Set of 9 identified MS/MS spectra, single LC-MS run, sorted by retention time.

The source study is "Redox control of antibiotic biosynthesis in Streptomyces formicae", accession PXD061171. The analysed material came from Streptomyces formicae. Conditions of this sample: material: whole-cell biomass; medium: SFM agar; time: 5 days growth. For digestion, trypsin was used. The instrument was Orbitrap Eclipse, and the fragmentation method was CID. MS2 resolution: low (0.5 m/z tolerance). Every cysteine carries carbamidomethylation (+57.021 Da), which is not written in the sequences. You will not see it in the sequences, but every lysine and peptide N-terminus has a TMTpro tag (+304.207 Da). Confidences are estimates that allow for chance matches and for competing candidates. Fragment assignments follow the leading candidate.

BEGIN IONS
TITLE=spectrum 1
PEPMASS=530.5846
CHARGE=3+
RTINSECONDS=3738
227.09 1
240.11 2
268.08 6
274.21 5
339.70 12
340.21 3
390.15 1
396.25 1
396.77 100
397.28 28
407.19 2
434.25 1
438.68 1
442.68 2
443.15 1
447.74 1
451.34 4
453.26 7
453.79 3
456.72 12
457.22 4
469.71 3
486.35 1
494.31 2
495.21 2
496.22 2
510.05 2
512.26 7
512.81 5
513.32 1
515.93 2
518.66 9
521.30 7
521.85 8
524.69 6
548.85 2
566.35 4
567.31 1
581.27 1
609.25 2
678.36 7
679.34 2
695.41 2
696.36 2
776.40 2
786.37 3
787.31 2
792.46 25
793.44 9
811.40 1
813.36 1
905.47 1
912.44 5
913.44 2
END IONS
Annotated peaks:
* 339.70 = y6++
* 456.72 = b5++
* 494.31 = y4
* 912.44 = b5
* 913.44 = b5 M+1
Suggested sequence: EFDDTPSDFGR
Est. probability: 0.90
PTMs: only the fixed ones; Theoretical neutral mass: 1588.7330 Da; Precursor error: -0.7 ppm; Bond coverage: 2 of 10; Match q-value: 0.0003; From protein: Transcription termination/antitermination protein NusA (nusA, A0A291QH72); Protein positions: 74-84; Order not shown by the fragments: E1-T5, P6-S7, D8-R11

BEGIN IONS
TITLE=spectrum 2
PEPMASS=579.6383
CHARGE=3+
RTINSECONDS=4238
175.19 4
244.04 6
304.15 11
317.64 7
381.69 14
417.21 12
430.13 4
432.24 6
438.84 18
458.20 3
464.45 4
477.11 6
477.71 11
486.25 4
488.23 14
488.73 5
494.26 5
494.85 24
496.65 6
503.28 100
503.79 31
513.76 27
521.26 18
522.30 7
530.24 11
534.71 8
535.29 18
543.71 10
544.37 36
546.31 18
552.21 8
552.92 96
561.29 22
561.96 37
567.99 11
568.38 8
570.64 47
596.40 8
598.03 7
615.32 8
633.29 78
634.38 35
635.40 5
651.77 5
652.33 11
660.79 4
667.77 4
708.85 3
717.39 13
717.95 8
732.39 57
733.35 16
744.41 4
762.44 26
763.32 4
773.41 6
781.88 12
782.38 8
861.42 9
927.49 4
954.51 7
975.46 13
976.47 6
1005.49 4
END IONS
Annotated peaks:
* 175.19 = y1
* 304.15 = y2
* 381.69 = b4++
* 417.21 = y3
* 438.84 = b5++
* 488.23 = y8++
* 494.26 = b6-H2O++
* 503.28 = b6++ or b2-H2O
* 521.26 = b2
* 522.30 = b2 M+1
* 546.31 = y4
* 552.21 = y9++
* 552.92 = b7++
* 596.40 = b8++
* 615.32 = y5-H2O
* 633.29 = y5
* 660.79 = b9++
* 717.39 = b10++
* 732.39 = y6
* 733.35 = y6 M+1
* 744.41 = b4-H2O
* 762.44 = b4
* 763.32 = b4 M+1
* 781.88 = b11++
* 861.42 = y7
* 975.46 = y8
* 976.47 = y8 M+1
* 1005.49 = b6
Suggested sequence: SELQNEVSELER
Est. probability: 0.99
PTMs: only the fixed ones; Theoretical neutral mass: 1735.8913 Da; Precursor error: +1.0 ppm; Bond coverage: 10 of 11; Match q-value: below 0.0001; From protein: Putative membrane protein (KY5_3343, A0A291Q9H7); Protein positions: 2-13; Order not shown by the fragments: S1-E2

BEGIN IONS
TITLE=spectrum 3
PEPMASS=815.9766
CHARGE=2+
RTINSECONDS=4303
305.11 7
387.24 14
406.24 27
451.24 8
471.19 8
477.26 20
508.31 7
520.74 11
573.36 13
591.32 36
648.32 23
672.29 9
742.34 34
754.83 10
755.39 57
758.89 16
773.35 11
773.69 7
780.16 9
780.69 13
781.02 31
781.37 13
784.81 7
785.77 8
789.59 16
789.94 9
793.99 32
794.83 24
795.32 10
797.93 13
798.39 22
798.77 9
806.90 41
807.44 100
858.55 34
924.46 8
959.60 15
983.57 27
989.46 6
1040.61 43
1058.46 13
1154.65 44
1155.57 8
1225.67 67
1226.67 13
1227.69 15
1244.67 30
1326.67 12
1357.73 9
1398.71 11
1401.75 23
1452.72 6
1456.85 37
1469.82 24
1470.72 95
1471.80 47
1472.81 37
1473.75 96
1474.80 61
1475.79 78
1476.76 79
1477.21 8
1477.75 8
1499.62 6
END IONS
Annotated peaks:
* 387.24 = y3
* 406.24 = b1
* 477.26 = b2
* 520.74 = y10++
* 573.36 = y5 or b3-H2O
* 591.32 = b3
* 648.32 = b4
* 672.29 = y6
* 773.35 = y7
* 807.44 = precursor-H2O++
* 858.55 = b6
* 959.60 = b7
* 983.57 = y9
* 1040.61 = y10
* 1058.46 = b8
* 1154.65 = y11
* 1155.57 = y11 M+1
* 1225.67 = y12
* 1227.69 = b10-NH3
* 1244.67 = b10
* 1357.73 = b11
* 1456.85 = b12
Suggested sequence: TANGPITVGELVR
Est. probability: 0.99
PTMs: only the fixed ones; Theoretical neutral mass: 1629.9375 Da; Precursor error: +0.7 ppm; Bond coverage: 10 of 12; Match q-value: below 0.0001; From protein: DUF4097 domain-containing protein (KY5_5708, A0A291QGT9); Protein positions: 202-214; Order not shown by the fragments: P5-I6, G9-E10

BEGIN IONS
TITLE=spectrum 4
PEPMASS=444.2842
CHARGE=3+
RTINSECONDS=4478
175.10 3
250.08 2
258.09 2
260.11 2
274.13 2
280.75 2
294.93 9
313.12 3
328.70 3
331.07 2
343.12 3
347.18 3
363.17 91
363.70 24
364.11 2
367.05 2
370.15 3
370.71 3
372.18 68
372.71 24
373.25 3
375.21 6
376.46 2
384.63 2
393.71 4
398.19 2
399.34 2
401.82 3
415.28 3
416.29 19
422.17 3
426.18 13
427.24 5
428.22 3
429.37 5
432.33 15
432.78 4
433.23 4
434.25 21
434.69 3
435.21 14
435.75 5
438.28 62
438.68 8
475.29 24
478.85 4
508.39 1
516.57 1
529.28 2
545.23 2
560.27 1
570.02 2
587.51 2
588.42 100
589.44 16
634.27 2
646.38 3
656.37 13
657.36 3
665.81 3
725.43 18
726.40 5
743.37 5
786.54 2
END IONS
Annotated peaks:
* 175.10 = y1
* 294.93 = b3++
* 363.17 = y7-H2O++
* 372.18 = y7++
* 375.21 = y3
* 434.25 = b6-H2O++
* 438.28 = precursor-H2O+++
* 475.29 = b2
* 588.42 = b3
* 589.44 = b3 M+1
* 646.38 = y6
* 725.43 = y7-H2O
* 726.40 = y7-H2O M+1
* 743.37 = y7
* 786.54 = b5
Suggested sequence: LGIPTVATVR
Est. probability: 0.99
PTMs: only the fixed ones; Theoretical neutral mass: 1329.8305 Da; Precursor error: +0.2 ppm; Bond coverage: 6 of 9; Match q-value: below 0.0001; Order not shown by the fragments: L1-G2, V6-A7, T8-V9

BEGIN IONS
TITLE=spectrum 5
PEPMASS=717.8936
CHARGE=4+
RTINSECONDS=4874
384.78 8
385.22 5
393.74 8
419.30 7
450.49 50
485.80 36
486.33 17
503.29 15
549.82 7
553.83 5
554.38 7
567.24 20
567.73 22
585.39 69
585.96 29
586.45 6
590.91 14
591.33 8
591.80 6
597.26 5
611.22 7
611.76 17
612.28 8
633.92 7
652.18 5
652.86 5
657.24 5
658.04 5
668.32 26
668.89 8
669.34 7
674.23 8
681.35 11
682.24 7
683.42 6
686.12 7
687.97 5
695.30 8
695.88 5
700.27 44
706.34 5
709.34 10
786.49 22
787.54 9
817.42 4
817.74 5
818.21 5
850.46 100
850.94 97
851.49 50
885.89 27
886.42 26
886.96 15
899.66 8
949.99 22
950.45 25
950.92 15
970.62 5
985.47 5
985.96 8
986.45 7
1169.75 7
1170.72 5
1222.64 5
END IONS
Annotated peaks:
* 419.30 = y3
* 450.49 = b6++
* 485.80 = b7++
* 503.29 = b2
* 567.24 = y12+++
* 681.35 = b11-H2O++
* 695.30 = y16+++
* 786.49 = b5
* 787.54 = b5 M+1
* 850.46 = y12++
* 885.89 = y13++
* 899.66 = b6
* 950.45 = y14++
* 970.62 = b7
* 985.96 = y15++
* 1169.75 = b9
* 1170.72 = b9 M+1
Suggested sequence: VVPSVLAQAPIM(+15.99)CGGCGKPFR
Est. probability: 0.90
PTMs: oxidation on M12; Theoretical neutral mass: 2867.5469 Da; Precursor error: -0.6 ppm; Bond coverage: 7 of 20; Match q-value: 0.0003; From protein: Uncharacterized protein (KY5_5774, A0A291QGQ5); Protein positions: 168-188; Order not shown by the fragments: V1-V2, P3-V5, P10-K18, P19-R21

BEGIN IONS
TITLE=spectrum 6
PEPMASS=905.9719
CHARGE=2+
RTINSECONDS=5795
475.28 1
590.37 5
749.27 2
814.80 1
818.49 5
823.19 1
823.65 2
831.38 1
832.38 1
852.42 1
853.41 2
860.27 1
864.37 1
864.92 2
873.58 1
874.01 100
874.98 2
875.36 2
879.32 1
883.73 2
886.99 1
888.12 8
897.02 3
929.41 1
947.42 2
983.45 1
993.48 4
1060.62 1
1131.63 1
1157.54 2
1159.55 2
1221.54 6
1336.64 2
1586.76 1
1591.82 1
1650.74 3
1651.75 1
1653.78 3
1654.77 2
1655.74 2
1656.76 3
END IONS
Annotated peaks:
* 590.37 = b3
* 818.49 = b5
* 897.02 = precursor-H2O++
* 993.48 = y8
* 1060.62 = b7
* 1221.54 = y10
* 1336.64 = y11
Suggested sequence: GIDLDEIVM(+15.99)GLCR
Est. probability: 0.90
PTMs: oxidation on M9; Theoretical neutral mass: 1809.9289 Da; Precursor error: +0.2 ppm; Bond coverage: 4 of 12; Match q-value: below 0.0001; From protein: protein-serine/threonine phosphatase (KY5_5165c, A0A291QFE6); Protein positions: 77-89; Order not shown by the fragments: G1-I2, L4-D5, E6-I7, V8-R13

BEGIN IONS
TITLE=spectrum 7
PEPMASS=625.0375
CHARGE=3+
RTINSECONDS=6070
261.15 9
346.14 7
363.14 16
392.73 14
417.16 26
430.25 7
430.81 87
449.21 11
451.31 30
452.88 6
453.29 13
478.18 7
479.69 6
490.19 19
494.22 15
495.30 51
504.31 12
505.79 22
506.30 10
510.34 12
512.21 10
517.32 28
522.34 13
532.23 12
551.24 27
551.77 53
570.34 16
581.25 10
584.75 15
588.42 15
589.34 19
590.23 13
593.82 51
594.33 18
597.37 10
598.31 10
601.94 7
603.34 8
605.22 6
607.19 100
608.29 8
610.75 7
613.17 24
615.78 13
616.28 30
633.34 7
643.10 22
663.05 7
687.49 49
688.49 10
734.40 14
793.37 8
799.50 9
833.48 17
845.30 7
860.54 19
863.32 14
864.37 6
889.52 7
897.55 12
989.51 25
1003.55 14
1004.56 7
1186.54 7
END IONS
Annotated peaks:
* 417.16 = y3
* 479.69 = y8-H2O++
* 505.79 = b7++
* 532.23 = y4
* 570.34 = b8++ or b3-H2O
* 588.42 = b3
* 593.82 = y10++
* 616.28 = y5-NH3
* 633.34 = y5
* 687.49 = b4
* 688.49 = b4 M+1
* 734.40 = y6
* 793.37 = b12++
* 863.32 = y7
* 864.37 = y7 M+1
* 897.55 = b6
* 1186.54 = y10
Suggested sequence: IGIVPLLETTDELR
Est. probability: 0.99
PTMs: only the fixed ones; Theoretical neutral mass: 1872.0893 Da; Precursor error: +0.7 ppm; Bond coverage: 9 of 13; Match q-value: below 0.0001; From protein: Phosphoenolpyruvate carboxylase (ppc, A0A291Q9V6); Protein positions: 525-538; Order not shown by the fragments: I1-I3, P5-L6, L13-R14

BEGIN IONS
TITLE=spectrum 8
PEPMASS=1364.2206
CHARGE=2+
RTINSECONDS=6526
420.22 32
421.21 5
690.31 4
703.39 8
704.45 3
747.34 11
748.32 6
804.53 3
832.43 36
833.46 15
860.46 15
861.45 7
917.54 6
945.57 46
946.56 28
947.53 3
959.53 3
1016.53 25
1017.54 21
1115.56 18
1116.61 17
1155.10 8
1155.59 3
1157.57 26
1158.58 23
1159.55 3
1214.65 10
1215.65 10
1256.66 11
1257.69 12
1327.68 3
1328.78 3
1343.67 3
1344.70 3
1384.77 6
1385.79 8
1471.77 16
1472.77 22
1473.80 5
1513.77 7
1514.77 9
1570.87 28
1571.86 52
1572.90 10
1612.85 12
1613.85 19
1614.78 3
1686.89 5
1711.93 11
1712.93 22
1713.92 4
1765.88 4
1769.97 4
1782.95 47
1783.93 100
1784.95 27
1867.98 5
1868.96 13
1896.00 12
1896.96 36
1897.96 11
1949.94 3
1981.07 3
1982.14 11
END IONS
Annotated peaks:
* 420.22 = b1
* 421.21 = b1 M+1
* 690.31 = y7
* 703.39 = b3
* 704.45 = b3 M+1
* 747.34 = y8
* 748.32 = y8 M+1
* 804.53 = a4
* 832.43 = b4
* 833.46 = b4 M+1
* 860.46 = y9
* 861.45 = y9 M+1
* 917.54 = a5
* 945.57 = b5
* 946.56 = b5 M+1
* 959.53 = y10
* 1016.53 = y11
* 1115.56 = y12
* 1157.57 = b7
* 1158.58 = b7 M+1
* 1214.65 = y13
* 1256.66 = b8
* 1327.68 = y14
* 1343.67 = b9
* 1344.70 = b9 M+1
* 1384.77 = y15
* 1471.77 = y16
* 1513.77 = b11
* 1570.87 = y17
* 1612.85 = b12
* 1711.93 = b13
* 1765.88 = y19-NH3
* 1782.95 = y19
* 1867.98 = b15
* 1896.00 = y20
* 1981.07 = b16
Suggested sequence: DPWELPDVSGLVVGVLGGTGDQGR
Est. probability: 0.99
PTMs: only the fixed ones; Theoretical neutral mass: 2726.4200 Da; Precursor error: +2.4 ppm; Bond coverage: 15 of 23; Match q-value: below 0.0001; From protein: NADPH-dependent F420 reductase (KY5_2261c, A0A291Q6D1); Protein positions: 22-45; Order not shown by the fragments: P2-W3, P6-D7, G18-R24

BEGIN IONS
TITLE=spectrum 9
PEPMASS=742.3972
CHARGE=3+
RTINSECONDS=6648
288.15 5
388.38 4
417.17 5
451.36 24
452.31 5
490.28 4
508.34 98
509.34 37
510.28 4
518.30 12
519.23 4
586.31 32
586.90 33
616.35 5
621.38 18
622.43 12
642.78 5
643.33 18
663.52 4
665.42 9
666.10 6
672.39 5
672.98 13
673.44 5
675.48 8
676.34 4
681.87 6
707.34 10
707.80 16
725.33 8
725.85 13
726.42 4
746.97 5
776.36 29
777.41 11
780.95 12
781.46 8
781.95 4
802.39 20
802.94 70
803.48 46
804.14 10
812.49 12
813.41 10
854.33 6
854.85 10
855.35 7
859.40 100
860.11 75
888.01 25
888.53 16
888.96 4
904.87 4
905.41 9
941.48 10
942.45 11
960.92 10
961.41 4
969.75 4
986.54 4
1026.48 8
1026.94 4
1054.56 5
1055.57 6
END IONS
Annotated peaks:
* 288.15 = y2
* 417.17 = y3
* 518.30 = y4
* 519.23 = y4 M+1
* 586.31 = b9++
* 643.33 = b10++
* 663.52 = b4
* 665.42 = y5
* 707.80 = b11++
* 725.85 = y12++
* 776.36 = b5
* 777.41 = b5 M+1
* 780.95 = b12++
* 812.49 = y6
* 854.85 = b13++
* 905.41 = b14++
* 941.48 = y7
* 986.54 = b7
* 1026.48 = b16++
* 1054.56 = y8
Suggested sequence: DGGELPLNALEFFTELR
Est. probability: 0.90
PTMs: only the fixed ones; Theoretical neutral mass: 2224.1700 Da; Precursor error: -0.1 ppm; Bond coverage: 11 of 16; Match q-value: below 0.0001; From protein: Desferrioxamine E biosynthesis protein DesD, Siderophore synthetase superfamily, group C, Siderophore synthetase component, ligase (KY5_2924, A0A291Q8I5); Protein positions: 81-97; Order not shown by the fragments: D1-E4, P6-L7, N8-A9